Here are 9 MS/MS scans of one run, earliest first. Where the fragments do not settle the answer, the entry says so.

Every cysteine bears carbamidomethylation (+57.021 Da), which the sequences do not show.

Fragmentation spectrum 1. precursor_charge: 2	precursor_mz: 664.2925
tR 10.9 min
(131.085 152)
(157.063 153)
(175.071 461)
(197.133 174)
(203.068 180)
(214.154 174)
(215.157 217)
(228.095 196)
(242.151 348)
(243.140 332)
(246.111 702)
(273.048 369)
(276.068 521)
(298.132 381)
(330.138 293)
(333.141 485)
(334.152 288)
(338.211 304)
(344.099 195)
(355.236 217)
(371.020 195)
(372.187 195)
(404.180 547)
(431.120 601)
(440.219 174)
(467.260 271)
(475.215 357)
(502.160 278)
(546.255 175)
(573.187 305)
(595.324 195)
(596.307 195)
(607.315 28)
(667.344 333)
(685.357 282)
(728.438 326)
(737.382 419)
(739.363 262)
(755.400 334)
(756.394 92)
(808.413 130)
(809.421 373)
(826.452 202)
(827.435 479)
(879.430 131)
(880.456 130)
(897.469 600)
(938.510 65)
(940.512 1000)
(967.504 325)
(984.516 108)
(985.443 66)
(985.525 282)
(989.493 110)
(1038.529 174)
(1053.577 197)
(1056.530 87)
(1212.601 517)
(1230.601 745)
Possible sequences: {"QLLEEAAAASAS(+79.97)S": 0.80, "QLLEEAAAASASS(+79.97)": 0.20}
Same sequence; the site is what is uncertain.
Peak annotations (first sequence):
y2	273.048
y4	431.120
y5	502.160
y6	573.187
b2	242.151
b3	355.236
b7	755.400
b9	897.469
b10	984.516
y2-H3PO4	175.071
y3-H3PO4	246.111
y4-H3PO4	333.141
y5-H3PO4	404.180
y6-H3PO4	475.215
y7-H3PO4	546.255
b3-NH3	338.211
b4-NH3	467.260
b5-NH3	596.307
b6-NH3	667.344
b7-H2O	737.382
b8-H2O	808.413
b8-NH3	809.421
b9-NH3	880.456
b11-NH3	1038.529
a2	214.154

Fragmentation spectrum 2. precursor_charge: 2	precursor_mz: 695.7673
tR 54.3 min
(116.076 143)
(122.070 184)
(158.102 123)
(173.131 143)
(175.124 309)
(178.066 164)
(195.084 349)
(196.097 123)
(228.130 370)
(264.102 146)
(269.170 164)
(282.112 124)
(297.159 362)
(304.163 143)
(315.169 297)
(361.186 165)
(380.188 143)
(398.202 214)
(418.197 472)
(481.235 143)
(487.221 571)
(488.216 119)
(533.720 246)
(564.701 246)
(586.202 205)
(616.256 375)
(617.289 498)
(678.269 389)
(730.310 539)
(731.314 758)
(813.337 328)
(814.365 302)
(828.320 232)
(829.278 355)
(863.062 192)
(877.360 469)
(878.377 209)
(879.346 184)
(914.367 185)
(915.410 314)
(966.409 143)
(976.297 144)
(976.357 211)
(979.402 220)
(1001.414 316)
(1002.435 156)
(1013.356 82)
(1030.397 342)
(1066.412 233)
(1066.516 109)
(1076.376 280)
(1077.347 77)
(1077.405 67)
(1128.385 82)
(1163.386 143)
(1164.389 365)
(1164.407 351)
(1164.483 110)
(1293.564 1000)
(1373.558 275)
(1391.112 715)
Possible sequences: {"GGLSTM(+15.99)NES(+79.97)GGER": 0.99}
Elemental formula: C49H84N17O26PS | Error: -2.2 ppm | Residues the ladder does not order: G1-L3, T5-S9, E12-R13
Peak annotations:
y2	304.163
y3	361.186
y4	418.197
y9	1076.376
y10	1163.386
b3	228.130
b4	315.169
y5-H3PO4	487.221
y7-H3PO4	730.310
y8-H3PO4	877.360
b4-H2O	297.159
b5-H2O	398.202

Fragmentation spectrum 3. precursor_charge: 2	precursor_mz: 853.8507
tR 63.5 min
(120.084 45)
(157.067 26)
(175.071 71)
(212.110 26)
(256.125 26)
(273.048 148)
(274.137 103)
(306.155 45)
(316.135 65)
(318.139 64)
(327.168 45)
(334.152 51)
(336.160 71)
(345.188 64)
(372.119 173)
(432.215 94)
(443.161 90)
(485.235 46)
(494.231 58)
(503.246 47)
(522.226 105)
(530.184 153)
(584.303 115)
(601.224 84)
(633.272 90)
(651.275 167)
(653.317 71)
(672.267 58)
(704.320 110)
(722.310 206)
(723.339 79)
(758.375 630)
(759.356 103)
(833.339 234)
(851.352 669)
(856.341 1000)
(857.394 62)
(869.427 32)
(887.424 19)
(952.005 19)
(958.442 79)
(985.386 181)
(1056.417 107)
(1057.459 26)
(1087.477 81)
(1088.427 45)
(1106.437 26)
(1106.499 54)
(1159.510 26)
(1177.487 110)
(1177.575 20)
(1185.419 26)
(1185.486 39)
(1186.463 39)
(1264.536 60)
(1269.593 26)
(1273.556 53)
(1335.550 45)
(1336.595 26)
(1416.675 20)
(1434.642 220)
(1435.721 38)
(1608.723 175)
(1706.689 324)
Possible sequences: {"TSFWEAEPSAASAVSS(+79.97)": 0.90, "TSFWEAEPSAASAVS(+79.97)S": 0.05}
Same sequence; the site is what is uncertain.
Elemental formula: C71H104N17O30P | Error: -0.2 ppm | Residues the ladder does not order: T1-F3, P8-S9, S15-S16
Peak annotations (first sequence):
y2	273.048
y3	372.119
y4	443.161
y5	530.184
y6	601.224
y7	672.267
y9	856.341
y10	985.386
y11	1056.417
y12	1185.486
b3	336.160
b4	522.226
b5	651.275
b6	722.310
b7	851.352
b10	1106.499
b12	1264.536
b14	1434.642
y2-H3PO4	175.071
y3-H3PO4	274.137
y5-H3PO4	432.215
y6-H3PO4	503.246
y9-H3PO4	758.375
y10-H3PO4	887.424
y11-H3PO4	958.442
y12-H3PO4	1087.477
y13-H3PO4	1273.556
b3-H2O	318.139
b5-H2O	633.272
b7-H2O	833.339
b11-H2O	1159.510
parent	1706.689
int PSAA	327.168
int FW	334.152
int PSAASA	485.235

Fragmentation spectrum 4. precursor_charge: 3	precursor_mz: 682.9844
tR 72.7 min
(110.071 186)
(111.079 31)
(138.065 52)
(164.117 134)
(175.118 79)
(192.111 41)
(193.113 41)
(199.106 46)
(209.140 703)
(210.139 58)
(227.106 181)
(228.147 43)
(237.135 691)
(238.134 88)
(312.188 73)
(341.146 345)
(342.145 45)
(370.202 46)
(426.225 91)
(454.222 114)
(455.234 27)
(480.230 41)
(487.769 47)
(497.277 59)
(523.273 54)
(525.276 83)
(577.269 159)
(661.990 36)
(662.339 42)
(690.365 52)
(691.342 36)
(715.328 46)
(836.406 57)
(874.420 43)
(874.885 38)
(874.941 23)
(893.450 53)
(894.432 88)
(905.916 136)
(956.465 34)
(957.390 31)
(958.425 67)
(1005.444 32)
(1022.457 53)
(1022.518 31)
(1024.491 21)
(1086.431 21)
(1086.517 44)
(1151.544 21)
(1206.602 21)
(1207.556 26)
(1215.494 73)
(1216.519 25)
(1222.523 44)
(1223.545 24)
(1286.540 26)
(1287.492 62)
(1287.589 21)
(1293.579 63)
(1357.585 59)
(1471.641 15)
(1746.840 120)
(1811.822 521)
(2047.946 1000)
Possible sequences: {"HVPENIAAEEGGQQQM(+15.99)HR": 0.90}
Elemental formula: C83H131N29O30S | Error: -1.2 ppm | Residues the ladder does not order: H1-V2, P3-N5, E9-Q13, Q14-H17
Peak annotations:
y1	175.118
y5	715.328
y10	1215.494
y11	1286.540
y12	1357.585
y16^2	905.916
b2	237.135
b5	577.269
b6	690.365
y4-CH4SO	523.273
y7-CH4SO	836.406
y12-CH4SO	1293.579
a2	209.140
int PEN	341.146
immonium H	110.071

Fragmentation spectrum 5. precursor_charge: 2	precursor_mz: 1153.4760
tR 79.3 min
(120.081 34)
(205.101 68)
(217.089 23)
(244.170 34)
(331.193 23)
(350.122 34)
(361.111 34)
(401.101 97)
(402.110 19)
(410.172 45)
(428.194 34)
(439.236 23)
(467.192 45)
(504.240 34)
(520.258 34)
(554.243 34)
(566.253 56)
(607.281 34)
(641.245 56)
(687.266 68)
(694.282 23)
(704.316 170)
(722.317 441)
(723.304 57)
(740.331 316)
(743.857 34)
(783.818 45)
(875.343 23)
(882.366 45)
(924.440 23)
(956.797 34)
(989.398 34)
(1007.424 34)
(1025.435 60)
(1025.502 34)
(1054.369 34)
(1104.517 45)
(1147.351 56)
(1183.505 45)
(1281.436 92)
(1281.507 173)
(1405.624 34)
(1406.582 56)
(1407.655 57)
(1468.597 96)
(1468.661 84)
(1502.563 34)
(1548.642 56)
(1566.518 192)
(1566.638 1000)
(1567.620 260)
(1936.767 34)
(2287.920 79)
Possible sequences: {"GFFDSSVPSTPM(+15.99)YNSSFS(+79.97)PR": 0.65, "GFFDSSVPSTPM(+15.99)YNSS(+79.97)FSPR": 0.15, "GFFDSSVPSTPM(+15.99)YNS(+79.97)SFSPR": 0.10}
Same sequence; the site is what is uncertain.
Peak annotations (first sequence):
y10	1281.507
y13	1566.638
y13^2	783.818
b2	205.101
b4	467.192
b6	641.245
b7	740.331
y10-H3PO4	1183.505
y13-H3PO4	1468.661
y13-H2O	1548.642
b7-H2O	722.317
b11-H2O	1104.517
b18-H3PO4	1936.767
int SFS(+79.97)	402.110
int FFD	410.172
immonium F	120.081

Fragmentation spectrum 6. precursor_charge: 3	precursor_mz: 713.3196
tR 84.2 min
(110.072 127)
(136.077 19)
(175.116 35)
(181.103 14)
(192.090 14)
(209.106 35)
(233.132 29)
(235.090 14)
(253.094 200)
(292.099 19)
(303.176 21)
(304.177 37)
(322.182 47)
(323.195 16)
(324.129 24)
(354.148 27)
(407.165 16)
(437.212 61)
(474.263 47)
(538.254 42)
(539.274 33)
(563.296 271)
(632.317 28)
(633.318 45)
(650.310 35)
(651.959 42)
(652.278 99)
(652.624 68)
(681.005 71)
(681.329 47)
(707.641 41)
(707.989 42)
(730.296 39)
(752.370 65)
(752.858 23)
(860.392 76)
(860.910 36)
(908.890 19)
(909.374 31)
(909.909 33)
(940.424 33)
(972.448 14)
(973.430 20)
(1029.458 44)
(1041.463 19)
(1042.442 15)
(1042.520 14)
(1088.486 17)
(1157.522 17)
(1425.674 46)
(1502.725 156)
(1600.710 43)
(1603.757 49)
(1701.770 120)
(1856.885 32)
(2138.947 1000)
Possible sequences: {"LAHDTPYGRPANDS(+79.97)PYQR": 0.90}
Elemental formula: C89H133N28O32P | Error: -0.4 ppm | Residues the ladder does not order: L1-H3, P6-D13, P15-Y16
Peak annotations:
y1	175.116
y2	303.176
y4	563.296
y5	730.296
y13	1600.710
y14	1701.770
y15^2	908.890
b3	322.182
b4	437.212
b5	538.254
y5-H3PO4	632.317
y9-H3PO4	1029.458
y13-H3PO4	1502.725
y14-H3PO4	1603.757
b3-H2O	304.177
b16-H2O^2	909.374
b17-H2O^2	973.430
parent-NH3^3	707.641
int AHD	324.129
immonium H	110.072
immonium Y	136.077

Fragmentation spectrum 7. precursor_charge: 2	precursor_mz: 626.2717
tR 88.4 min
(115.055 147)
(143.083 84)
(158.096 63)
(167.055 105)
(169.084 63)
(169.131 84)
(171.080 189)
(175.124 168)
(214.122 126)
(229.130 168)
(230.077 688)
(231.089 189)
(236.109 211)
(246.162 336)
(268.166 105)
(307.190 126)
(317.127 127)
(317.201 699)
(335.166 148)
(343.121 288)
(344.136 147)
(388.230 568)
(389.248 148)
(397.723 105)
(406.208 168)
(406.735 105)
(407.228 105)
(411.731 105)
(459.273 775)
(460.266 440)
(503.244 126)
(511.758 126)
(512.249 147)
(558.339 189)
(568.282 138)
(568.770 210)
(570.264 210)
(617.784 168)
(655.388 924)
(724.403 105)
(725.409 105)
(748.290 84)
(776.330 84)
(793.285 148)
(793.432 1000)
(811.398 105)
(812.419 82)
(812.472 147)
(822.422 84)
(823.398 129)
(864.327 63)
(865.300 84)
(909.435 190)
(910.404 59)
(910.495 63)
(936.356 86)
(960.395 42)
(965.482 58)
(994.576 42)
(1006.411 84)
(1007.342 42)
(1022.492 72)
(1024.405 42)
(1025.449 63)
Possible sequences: {"(+42.01)-AGGDSS(+79.97)PVAAAAR": 0.80, "(+42.01)-AGGDS(+79.97)SPVAAAAR": 0.20}
Same sequence; the site is what is uncertain.
Peak annotations (first sequence):
y2	246.162
y3	317.201
y4	388.230
y5	459.273
y6	558.339
y7	655.388
y9	909.435
b2	171.080
b4	343.121
b8	793.285
b9	864.327
b11	1006.411
y1-NH3	158.096
y2-NH3	229.130
y8-H3PO4	724.403
a2	143.083
int AAA	214.122
int GGD	230.077
int PVA	268.166

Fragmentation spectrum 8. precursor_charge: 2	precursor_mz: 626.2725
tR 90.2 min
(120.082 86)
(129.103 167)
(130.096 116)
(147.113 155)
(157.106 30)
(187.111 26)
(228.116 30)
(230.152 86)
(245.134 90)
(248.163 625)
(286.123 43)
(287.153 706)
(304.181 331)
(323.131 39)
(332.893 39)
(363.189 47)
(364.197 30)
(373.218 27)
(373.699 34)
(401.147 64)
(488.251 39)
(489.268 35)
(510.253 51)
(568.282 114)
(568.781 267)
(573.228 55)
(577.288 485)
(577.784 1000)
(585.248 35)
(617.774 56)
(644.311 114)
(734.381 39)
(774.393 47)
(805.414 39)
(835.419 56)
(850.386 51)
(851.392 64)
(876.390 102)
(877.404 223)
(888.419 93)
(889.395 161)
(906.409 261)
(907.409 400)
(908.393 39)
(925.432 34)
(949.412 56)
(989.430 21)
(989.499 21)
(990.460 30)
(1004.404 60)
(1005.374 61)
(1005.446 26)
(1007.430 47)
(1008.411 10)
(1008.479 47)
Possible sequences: {"FRPS(+79.97)SSFDTK": 0.40, "FRPSSS(+79.97)FDTK": 0.30, "FRPSS(+79.97)SFDTK": 0.25}
Same sequence; the site is what is uncertain.
Peak annotations (first sequence):
y1	147.113
y2	248.163
y3	363.189
y4	510.253
b2	304.181
b8	1004.404
y1-H2O	129.103
y2-H2O	230.152
y8-H3PO4	850.386
b2-NH3	287.153
b6-H3PO4	644.311
b8-H3PO4	906.409
parent-H3PO4^2	577.288
parent-NH3^2	617.774
immonium F	120.082

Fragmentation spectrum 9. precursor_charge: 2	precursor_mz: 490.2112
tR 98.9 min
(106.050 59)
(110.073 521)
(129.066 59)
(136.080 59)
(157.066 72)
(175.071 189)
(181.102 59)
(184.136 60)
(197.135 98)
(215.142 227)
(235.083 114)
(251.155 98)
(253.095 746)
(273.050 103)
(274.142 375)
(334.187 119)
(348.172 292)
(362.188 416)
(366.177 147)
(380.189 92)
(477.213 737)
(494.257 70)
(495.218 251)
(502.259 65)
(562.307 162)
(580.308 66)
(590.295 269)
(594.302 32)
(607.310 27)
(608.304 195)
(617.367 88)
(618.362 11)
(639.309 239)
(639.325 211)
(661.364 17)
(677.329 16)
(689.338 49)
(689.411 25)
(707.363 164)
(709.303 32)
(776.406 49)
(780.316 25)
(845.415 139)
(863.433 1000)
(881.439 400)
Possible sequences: {"ELHDIVS(+79.97)S": 0.80, "ELHDIVSS(+79.97)": 0.20}
Same sequence; the site is what is uncertain.
Peak annotations (first sequence):
y1	106.050
y2	273.050
b3	380.189
b4	495.218
b5	608.304
b6	707.363
y2-H3PO4	175.071
y3-H3PO4	274.142
y5-H3PO4	502.259
y6-H3PO4	639.309
b3-H2O	362.188
b4-H2O	477.213
b5-H2O	590.295
b7-H3PO4	776.406
a2	215.142
a5	580.308
int LHD	366.177
immonium H	110.073

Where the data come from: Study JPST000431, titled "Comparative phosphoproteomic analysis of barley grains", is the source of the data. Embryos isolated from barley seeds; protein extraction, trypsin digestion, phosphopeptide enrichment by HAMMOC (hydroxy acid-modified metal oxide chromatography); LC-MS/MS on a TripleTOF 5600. Digestion protease: trypsin. Mass spectrometer: TripleTOF 5600.